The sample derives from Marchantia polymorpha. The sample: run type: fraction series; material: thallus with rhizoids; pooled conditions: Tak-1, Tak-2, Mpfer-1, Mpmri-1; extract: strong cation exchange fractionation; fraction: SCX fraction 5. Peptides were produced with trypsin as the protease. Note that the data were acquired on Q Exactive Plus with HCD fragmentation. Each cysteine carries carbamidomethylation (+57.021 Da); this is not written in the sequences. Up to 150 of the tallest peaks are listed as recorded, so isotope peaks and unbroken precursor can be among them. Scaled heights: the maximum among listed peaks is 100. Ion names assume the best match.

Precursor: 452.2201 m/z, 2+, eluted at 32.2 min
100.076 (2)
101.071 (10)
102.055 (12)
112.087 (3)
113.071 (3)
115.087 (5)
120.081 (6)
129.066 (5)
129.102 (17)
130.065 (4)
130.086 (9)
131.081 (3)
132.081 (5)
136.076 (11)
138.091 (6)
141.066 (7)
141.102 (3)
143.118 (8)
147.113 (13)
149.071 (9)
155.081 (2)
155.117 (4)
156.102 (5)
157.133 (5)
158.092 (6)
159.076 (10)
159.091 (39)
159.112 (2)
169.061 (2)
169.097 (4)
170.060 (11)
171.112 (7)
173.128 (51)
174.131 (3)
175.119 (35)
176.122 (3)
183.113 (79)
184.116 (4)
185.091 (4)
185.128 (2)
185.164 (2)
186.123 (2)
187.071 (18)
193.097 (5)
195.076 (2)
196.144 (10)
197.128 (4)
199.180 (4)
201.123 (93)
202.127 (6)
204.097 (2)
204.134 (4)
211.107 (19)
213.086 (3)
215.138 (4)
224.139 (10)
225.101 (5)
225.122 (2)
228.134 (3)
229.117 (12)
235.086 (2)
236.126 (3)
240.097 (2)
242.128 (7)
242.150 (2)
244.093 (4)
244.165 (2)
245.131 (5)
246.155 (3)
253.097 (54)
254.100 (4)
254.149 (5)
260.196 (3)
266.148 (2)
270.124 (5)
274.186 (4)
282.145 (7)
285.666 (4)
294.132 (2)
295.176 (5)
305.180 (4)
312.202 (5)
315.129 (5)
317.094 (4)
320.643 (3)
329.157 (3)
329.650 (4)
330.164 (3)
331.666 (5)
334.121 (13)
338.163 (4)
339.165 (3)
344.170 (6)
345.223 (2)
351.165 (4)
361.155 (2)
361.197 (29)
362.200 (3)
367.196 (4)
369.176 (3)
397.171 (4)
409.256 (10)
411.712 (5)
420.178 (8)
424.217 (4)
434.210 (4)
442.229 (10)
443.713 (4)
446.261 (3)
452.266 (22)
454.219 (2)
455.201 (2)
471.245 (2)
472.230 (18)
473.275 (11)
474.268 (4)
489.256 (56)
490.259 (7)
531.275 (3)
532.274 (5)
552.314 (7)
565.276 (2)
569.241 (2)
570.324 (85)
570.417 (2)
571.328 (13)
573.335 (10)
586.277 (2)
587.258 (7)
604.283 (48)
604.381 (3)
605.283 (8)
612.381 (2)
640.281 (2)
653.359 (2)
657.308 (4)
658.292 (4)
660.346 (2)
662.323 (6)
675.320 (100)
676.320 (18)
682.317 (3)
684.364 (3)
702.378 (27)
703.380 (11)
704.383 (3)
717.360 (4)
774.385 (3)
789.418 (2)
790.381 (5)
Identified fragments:
m/z 175.119: y1
m/z 361.197: y2
m/z 489.256: y3
m/z 604.283: y4
m/z 675.320: y5
m/z 338.163: y5^2+
m/z 774.385: y6
m/z 229.117: b2
m/z 158.092: y1-NH3
m/z 344.170: y2-NH3
m/z 471.245: y3-H2O
m/z 472.230: y3-NH3
m/z 586.277: y4-H2O
m/z 587.258: y4-NH3
m/z 294.132: y4-NH3^2+
m/z 657.308: y5-H2O
m/z 658.292: y5-NH3
m/z 329.157: y5-H2O^2+
m/z 329.650: y5-NH3^2+
m/z 211.107: b2-H2O
m/z 282.145: b3-H2O
m/z 397.171: b4-H2O
m/z 102.055: a1
m/z 201.123: a2
m/z 159.076: internal AD-CO
m/z 187.071: internal AD
m/z 244.093: internal DQ
m/z 315.129: internal ADQ
m/z 101.071: Imm-Q
m/z 112.087: Imm-R-NH3
m/z 159.091: Imm-W
m/z 176.122: y1 iso1
m/z 202.127: a2 iso1
m/z 362.200: y2 iso1
m/z 490.259: y3 iso1
m/z 605.283: y4 iso1
m/z 676.320: y5 iso1
Proposed sequence: EVADQWR
Confidence in the match: good, 95%
Mods: none | Elemental formula: C39H58N12O13 | Theoretical neutral mass: 902.4246 Da | Cleavages seen: 6 of 6 | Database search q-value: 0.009 | Observed mass: 902.426 Da
Apparently also in the isolation window: IGAPAMTSR (2+), giving b2 171.112, b3 242.150, y5 565.276, y6 662.323, y8 790.381